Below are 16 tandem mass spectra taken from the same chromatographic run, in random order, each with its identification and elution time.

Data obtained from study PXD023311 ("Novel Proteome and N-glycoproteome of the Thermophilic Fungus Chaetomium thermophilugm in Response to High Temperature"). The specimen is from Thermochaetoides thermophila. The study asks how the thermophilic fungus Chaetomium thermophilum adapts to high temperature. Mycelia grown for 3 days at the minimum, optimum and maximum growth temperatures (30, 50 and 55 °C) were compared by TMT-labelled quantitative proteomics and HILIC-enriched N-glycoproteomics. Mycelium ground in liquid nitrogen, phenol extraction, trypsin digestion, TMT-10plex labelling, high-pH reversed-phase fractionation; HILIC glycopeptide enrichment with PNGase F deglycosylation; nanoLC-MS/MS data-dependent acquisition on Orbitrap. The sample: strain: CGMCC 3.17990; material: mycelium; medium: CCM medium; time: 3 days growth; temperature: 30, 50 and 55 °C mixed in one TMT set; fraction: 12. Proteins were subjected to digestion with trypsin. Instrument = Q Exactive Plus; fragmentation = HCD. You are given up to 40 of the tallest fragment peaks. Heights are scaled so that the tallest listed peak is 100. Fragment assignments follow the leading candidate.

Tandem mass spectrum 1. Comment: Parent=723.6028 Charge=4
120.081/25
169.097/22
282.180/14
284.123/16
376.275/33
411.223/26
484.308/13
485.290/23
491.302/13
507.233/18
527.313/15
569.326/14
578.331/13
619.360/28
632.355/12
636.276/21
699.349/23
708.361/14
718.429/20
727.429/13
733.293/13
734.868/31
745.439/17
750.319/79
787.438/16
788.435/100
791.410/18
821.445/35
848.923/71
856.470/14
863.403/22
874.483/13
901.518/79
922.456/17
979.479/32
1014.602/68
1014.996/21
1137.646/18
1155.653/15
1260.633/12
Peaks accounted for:
507.23: y4
636.28: y5 +E
750.32: y6 +N
863.40: y7 +L
787.44: b5
1260.63: b9
699.35: b10++ +H
734.87: b11++ +A
791.41: b12++ +L
848.92: b13++ +D
922.46: b14++ +F
979.48: b15++ +N
1015.00: b16++ +A
733.29: y6-NH3
120.08: imm F
Suggested sequence: (+229.16)-SLIEDC(+57.02)ALEHALDFNALNEC(+57.02)ATR (0.99)
Eluted at 32.1 min

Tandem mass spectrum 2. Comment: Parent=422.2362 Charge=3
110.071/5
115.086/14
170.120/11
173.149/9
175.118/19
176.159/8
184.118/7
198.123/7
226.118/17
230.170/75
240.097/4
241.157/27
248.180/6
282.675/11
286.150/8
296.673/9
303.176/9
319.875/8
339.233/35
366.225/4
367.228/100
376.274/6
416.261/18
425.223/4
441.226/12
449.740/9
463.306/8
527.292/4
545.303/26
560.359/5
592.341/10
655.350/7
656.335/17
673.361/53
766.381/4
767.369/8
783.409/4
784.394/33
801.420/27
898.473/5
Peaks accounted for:
175.12: y1 +R
303.18: y2 +Q
416.26: y3 +L
545.30: y4 +E
673.36: y5 +Q
801.42: y6 +Q
898.47: y7 +P
449.74: y7++
367.23: b1 +(+229.16)-H
184.12: b1++
592.34: b3 +PQ
296.67: b3++
425.22: b5++ +QE
286.15: y2-NH3
527.29: y4-H2O
655.35: y5-H2O
656.34: y5-NH3
783.41: y6-H2O
784.39: y6-NH3
441.23: y7-NH3++
339.23: a1
198.12: internal-PQ-CO
226.12: internal-PQ
110.07: imm H
230.17: tag ion
Suggested sequence: (+229.16)-HPQQELQR (0.99)
Eluted at 6.5 min

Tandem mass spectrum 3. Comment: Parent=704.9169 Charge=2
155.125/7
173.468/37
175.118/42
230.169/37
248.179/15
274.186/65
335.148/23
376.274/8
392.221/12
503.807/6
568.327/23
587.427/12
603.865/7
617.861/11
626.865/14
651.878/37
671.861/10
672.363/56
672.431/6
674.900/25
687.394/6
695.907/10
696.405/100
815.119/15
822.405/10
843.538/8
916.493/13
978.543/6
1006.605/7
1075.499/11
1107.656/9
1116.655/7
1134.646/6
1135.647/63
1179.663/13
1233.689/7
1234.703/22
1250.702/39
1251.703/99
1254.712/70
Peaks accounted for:
175.12: y1 +R
274.19: y2 +V
822.41: y6
587.43: b1 +(+229.16)-K(+229.16)
843.54: b3 +QQ
1006.61: b4 +Y
503.81: b4++
1135.65: b5 +E
568.33: b5++
1234.70: b6 +V
617.86: b6++
1107.66: a5
695.91: precursor-H2O++
696.41: precursor-NH3++
230.17: tag ion
Suggested sequence: (+229.16)-K(+229.16)QQYEVR (0.90)
Eluted at 9.4 min

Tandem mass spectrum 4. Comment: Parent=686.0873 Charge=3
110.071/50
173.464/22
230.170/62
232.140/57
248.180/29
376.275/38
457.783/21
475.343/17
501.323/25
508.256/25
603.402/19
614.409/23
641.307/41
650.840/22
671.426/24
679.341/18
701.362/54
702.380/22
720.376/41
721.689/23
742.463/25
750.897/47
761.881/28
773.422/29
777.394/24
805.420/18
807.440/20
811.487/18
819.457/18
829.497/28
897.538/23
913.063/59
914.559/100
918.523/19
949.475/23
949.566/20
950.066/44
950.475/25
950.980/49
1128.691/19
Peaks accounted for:
232.14: y2 +GR
914.56: y6
457.78: y6++
1128.69: y8 +TI
501.32: b3 +(+229.16)-SAL
614.41: b4 +I
671.43: b5 +G
742.46: b6 +A
829.50: b7 +S
913.06: b14++
897.54: y6-NH3
811.49: b7-H2O
230.17: tag ion
Suggested sequence: (+229.16)-SALIGASVTIPIK(+229.16)DGR (0.99)
Eluted at 24.4 min

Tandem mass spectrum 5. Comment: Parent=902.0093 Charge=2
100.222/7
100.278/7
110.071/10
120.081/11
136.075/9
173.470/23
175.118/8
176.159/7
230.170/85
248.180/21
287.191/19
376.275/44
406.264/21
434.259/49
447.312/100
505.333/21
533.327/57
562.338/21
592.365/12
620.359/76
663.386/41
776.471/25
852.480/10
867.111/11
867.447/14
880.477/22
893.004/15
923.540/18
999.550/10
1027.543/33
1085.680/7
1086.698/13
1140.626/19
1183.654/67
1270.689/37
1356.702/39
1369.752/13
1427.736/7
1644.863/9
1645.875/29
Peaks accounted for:
376.28: y1 +K(+229.16)
447.31: y2 +A
562.34: y3 +D
663.39: y4 +T
776.47: y5 +I
923.54: y6 +F
1183.65: y8 +PY
1270.69: y9 +S
1369.75: y10 +V
287.19: b1 +(+229.16)-G
434.26: b2 +F
533.33: b3 +V
620.36: b4 +S
880.48: b6 +PY
1027.54: b7 +F
1140.63: b8 +I
1356.70: b10 +TD
1427.74: b11 +A
406.26: a2
505.33: a3
592.37: a4
852.48: a6
999.55: a7
893.00: precursor-H2O++
120.08: imm F
136.08: imm Y
230.17: tag ion
Suggested sequence: (+229.16)-GFVSPYFITDAK(+229.16) (0.99)
Eluted at 30.5 min

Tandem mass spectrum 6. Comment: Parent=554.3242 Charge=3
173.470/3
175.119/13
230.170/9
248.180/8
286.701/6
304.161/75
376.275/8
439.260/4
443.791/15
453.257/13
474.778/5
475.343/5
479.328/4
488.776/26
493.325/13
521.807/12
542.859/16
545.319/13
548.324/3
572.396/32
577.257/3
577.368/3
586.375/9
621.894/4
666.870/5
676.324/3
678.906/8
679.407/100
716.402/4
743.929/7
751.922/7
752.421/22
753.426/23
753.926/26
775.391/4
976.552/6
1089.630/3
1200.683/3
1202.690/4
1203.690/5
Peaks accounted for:
175.12: y1 +R
304.16: y2 +E
577.26: y5 +SAD
676.32: y6 +V
775.39: y7 +V
666.87: y10++ +K(+229.16)AE
443.79: b4++
493.33: b5++ +V
542.86: b6++ +V
586.38: b7++ +S
621.89: b8++ +A
679.41: b9++ +D
743.93: b10++ +E
577.37: b7-H2O++
548.32: precursor-H2O+++
230.17: tag ion
Suggested sequence: (+229.16)-VK(+229.16)AEVVSADER (0.99)
Eluted at 13.1 min

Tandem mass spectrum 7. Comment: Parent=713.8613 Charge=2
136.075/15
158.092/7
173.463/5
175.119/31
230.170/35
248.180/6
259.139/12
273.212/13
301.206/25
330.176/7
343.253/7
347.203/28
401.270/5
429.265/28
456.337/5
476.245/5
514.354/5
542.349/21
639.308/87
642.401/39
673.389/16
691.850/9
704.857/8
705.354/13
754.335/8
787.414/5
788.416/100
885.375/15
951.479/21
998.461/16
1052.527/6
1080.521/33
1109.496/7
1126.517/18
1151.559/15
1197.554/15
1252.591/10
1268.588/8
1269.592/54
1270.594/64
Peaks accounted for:
175.12: y1 +R
347.20: y3 +AT
476.25: y4 +E
639.31: y5 +Y
754.34: y6 +D
885.38: y7 +M
998.46: y8 +L
1126.52: y9 +Q
301.21: b1 +(+229.16)-A
429.27: b2 +Q
542.35: b3 +L
673.39: b4 +M
788.42: b5 +D
951.48: b6 +Y
1080.52: b7 +E
1151.56: b8 +A
158.09: y1-NH3
259.14: y2-NH3
330.18: y3-NH3
1109.50: y9-NH3
273.21: a1
401.27: a2
514.35: a3
1052.53: a7
704.86: precursor-H2O++
705.35: precursor-NH3++
136.08: imm Y
230.17: tag ion
Suggested sequence: (+229.16)-AQLMDYEATR (0.99)
Eluted at 18.8 min

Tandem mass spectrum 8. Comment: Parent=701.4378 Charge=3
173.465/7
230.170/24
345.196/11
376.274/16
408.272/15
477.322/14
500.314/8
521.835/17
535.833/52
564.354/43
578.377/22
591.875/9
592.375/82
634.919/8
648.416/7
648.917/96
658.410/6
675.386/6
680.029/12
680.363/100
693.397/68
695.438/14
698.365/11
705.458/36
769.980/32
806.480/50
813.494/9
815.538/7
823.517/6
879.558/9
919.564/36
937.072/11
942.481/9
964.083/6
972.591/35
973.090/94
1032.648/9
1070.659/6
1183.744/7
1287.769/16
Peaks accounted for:
376.27: y1 +K(+229.16)
477.32: y2 +T
564.35: y3 +S
693.40: y4 +E
806.48: y5 +I
919.56: y6 +L
1032.65: y7 +I
1287.77: y10 +PSA
879.56: y12++ +IK(+229.16)
345.20: b1 +(+229.16)-D
815.54: b3 +IK(+229.16)
408.27: b3++
500.31: b5++ +PS
1070.66: b6 +A
535.83: b6++
1183.74: b7 +I
592.38: b7++
648.92: b8++ +L
705.46: b9++ +I
769.98: b10++ +E
813.49: b11++ +S
675.39: y4-H2O
695.44: precursor-H2O+++
230.17: tag ion
Suggested sequence: (+229.16)-DIK(+229.16)PSAILIESTK(+229.16) (0.99)
Eluted at 24.5 min

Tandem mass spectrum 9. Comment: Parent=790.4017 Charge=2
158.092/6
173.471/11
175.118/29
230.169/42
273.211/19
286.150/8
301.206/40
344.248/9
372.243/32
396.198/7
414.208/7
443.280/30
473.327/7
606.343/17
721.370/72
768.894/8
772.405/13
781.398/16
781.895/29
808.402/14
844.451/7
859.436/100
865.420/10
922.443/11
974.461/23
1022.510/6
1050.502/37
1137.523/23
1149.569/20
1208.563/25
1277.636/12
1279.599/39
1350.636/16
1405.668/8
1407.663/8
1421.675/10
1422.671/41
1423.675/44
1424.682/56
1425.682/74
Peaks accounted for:
175.12: y1 +R
772.41: y7
859.44: y8 +S
974.46: y9 +D
1137.52: y10 +Y
1208.56: y11 +A
1279.60: y12 +A
301.21: b1 +(+229.16)-A
372.24: b2 +A
443.28: b3 +A
606.34: b4 +Y
721.37: b5 +D
808.40: b6 +S
865.42: b7 +G
922.44: b8 +G
1050.50: b9 +Q
1149.57: b10 +V
1277.64: b11 +Q
158.09: y1-NH3
286.15: y2-NH3
414.21: y3-NH3
273.21: a1
344.25: a2
1022.51: a9
781.40: precursor-H2O++
781.90: precursor-NH3++
230.17: tag ion
Suggested sequence: (+229.16)-AAAYDSGGQVQQR (0.99)
Eluted at 9.4 min

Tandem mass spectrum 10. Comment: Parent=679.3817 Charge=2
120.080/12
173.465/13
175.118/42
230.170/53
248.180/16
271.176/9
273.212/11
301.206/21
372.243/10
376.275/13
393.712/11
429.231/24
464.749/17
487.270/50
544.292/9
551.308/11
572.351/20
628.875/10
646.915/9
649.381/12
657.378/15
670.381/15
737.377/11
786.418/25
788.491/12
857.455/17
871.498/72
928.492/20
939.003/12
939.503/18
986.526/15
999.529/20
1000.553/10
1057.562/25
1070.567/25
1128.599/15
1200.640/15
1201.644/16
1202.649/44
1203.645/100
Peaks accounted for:
175.12: y1 +R
572.35: y6
871.50: y9 +GLE
986.53: y10 +D
1057.56: y11 +A
301.21: b1 +(+229.16)-A
372.24: b2 +A
487.27: b3 +D
544.29: b4 +G
657.38: b5 +L
786.42: b6 +E
857.46: b7 +A
928.49: b8 +A
999.53: b9 +A
1070.57: b10 +A
271.18: y2-NH3
273.21: a1
670.38: precursor-H2O++
230.17: tag ion
Suggested sequence: (+229.16)-AADGLEAAAAIR (0.99)
Eluted at 19.6 min

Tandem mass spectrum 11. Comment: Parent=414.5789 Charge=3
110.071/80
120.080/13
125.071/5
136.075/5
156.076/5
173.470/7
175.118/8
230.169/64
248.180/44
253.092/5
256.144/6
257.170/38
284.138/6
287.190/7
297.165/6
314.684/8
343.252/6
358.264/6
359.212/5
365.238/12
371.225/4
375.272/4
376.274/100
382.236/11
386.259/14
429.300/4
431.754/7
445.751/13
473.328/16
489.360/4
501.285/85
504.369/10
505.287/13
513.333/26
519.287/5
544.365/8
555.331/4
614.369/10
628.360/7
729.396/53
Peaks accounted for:
376.27: y1 +K(+229.16)
513.33: y2 +H
257.17: y2++
628.36: y3 +D
314.68: y3++
371.23: y4++ +L
287.19: b1 +(+229.16)-G
386.26: b2 +V
501.29: b3 +D
614.37: b4 +L
729.40: b5 +D
358.26: a2
253.09: internal-DH
110.07: imm H
230.17: tag ion
Suggested sequence: (+229.16)-GVDLDHK(+229.16) (0.99)
Eluted at 12.9 min

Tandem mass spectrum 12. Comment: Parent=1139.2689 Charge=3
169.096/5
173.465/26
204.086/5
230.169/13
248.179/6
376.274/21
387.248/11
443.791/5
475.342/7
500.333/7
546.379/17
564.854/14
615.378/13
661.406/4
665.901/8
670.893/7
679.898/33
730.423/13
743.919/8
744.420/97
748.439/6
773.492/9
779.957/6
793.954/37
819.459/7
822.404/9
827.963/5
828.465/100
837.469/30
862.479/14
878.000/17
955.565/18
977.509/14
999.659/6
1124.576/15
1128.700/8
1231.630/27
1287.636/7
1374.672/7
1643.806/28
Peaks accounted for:
376.27: y1 +K(+229.16)
475.34: y2 +V
546.38: y3 +A
661.41: y4 +D
748.44: y5 +S
862.48: y6 +N
977.51: y7 +D
1124.58: y8 +F
1287.64: y9 +Y
1374.67: y10 +S
1643.81: y13 +PAT
822.40: y13++
773.49: b3 +(+229.16)-K(+229.16)AD
387.25: b3++
443.79: b4++ +L
999.66: b5 +L
500.33: b5++
1128.70: b6 +E
564.85: b6++
615.38: b7++ +T
679.90: b8++ +E
744.42: b9++ +E
793.95: b10++ +V
837.47: b11++ +S
730.42: y5-H2O
670.89: b8-H2O++
828.47: b11-H2O++
878.00: b12-H2O++
169.10: internal-PA
230.17: tag ion
Suggested sequence: (+229.16)-K(+229.16)ADLLETEEVSVPATSYFDNSDAVK(+229.16) (0.99)
Eluted at 28.1 min

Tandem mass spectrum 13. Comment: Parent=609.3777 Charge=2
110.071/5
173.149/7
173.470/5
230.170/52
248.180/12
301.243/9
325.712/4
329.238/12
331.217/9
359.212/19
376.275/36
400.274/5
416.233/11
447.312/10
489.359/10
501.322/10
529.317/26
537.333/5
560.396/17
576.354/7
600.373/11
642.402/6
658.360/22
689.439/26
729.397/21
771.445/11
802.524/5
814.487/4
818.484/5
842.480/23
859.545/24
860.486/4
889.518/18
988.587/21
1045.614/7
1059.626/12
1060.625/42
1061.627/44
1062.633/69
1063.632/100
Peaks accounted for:
376.28: y1 +K(+229.16)
489.36: y2 +I
560.40: y3 +A
689.44: y4 +E
802.52: y5 +I
859.55: y6 +G
359.21: b1 +(+229.16)-E
416.23: b2 +G
529.32: b3 +I
658.36: b4 +E
729.40: b5 +A
842.48: b6 +I
331.22: a1
501.32: a3
814.49: a6
600.37: precursor-H2O++
230.17: tag ion
Suggested sequence: (+229.16)-EGIEAIK(+229.16) (0.98)
Eluted at 18.2 min

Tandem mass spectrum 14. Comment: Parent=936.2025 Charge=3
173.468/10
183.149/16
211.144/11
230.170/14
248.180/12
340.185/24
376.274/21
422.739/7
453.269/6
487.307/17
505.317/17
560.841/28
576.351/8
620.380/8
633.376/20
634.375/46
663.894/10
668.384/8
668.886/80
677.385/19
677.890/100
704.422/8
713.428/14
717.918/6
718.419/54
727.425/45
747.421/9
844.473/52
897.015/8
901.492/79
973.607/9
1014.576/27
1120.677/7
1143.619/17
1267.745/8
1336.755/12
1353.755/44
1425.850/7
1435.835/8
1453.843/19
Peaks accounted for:
376.27: y1 +K(+229.16)
505.32: y2 +E
576.35: y3 +A
633.38: y4 +G
747.42: y5 +N
844.47: y6 +P
422.74: y6++
901.49: y7 +G
1014.58: y8 +L
1143.62: y9 +E
1353.76: y11 +PI
677.39: y11++
973.61: b5
487.31: b5++
1120.68: b6 +F
560.84: b6++
1267.75: b7 +F
634.38: b7++
677.89: b8++ +S
1453.84: b9 +V
727.43: b9++
897.02: b12++ +PIE
1336.76: b8-H2O
668.89: b8-H2O++
1435.84: b9-H2O
718.42: b9-H2O++
1425.85: a9
183.15: internal-PI-CO
211.14: internal-PI
340.19: internal-PIE
453.27: internal-PIEL
230.17: tag ion
Suggested sequence: (+229.16)-K(+229.16)TGVEFFSVPIELGPNGAEK(+229.16) (0.99)
Eluted at 30.5 min

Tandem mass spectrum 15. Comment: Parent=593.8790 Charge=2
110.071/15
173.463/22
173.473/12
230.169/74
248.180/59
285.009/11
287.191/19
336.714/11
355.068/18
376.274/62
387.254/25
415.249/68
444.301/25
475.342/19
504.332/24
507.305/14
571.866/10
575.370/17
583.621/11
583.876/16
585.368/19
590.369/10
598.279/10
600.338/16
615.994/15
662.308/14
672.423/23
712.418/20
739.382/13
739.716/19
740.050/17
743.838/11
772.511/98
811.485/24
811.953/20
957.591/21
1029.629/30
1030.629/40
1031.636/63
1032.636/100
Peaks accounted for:
376.27: y1 +K(+229.16)
475.34: y2 +V
772.51: y5 +PTV
287.19: b1 +(+229.16)-G
415.25: b2 +Q
712.42: b5 +PTV
811.49: b6 +V
387.25: a2
585.37: precursor-NH3++
230.17: tag ion
Suggested sequence: (+229.16)-GQPTVVK(+229.16) (0.95)
Eluted at 12.1 min

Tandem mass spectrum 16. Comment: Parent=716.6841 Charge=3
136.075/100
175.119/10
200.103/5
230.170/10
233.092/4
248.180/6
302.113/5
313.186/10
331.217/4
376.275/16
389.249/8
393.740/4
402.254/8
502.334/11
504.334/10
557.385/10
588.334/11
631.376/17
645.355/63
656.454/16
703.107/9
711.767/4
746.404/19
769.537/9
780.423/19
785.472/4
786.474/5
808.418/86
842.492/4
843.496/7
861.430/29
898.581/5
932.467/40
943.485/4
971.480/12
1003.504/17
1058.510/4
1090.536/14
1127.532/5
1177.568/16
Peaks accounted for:
175.12: y1 +R
389.25: y3 +TL
502.33: y4 +I
631.38: y5 +E
746.40: y6 +D
861.43: y7 +D
932.47: y8 +A
1003.50: y9 +A
1090.54: y10 +S
1177.57: y11 +S
331.22: b1 +(+229.16)-T
402.25: b2 +A
588.33: b3 +W
645.36: b4 +G
808.42: b5 +Y
971.48: b6 +Y
1058.51: b7 +S
1127.53: b8-H2O
780.42: a5
943.49: a6
136.08: imm Y
230.17: tag ion
Suggested sequence: (+229.16)-TAWGYYSSAADDEITLR (0.99)
Eluted at 28.1 min